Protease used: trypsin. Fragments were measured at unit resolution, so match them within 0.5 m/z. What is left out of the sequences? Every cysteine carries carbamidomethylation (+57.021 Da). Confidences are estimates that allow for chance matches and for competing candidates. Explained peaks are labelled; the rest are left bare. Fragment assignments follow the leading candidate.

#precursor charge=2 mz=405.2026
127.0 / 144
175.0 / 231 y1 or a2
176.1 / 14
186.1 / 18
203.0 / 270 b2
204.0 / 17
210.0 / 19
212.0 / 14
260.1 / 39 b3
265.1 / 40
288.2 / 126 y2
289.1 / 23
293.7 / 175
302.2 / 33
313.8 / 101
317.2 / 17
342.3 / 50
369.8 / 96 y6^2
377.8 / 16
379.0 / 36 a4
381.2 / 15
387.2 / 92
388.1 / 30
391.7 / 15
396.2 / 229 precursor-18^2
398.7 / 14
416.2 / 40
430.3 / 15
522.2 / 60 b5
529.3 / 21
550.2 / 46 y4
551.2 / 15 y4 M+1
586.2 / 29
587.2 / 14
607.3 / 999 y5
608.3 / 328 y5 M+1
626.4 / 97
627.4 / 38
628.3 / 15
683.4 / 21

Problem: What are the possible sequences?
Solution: AMGFDLR (prob. 0.99)

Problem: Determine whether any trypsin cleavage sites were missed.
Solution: There are none.

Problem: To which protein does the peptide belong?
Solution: Beta-ureidopropionase (CHLRE_01g022650v5, A8HPY4), residues 56 to 62.

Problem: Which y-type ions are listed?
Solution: y2, y4, y5 and y6.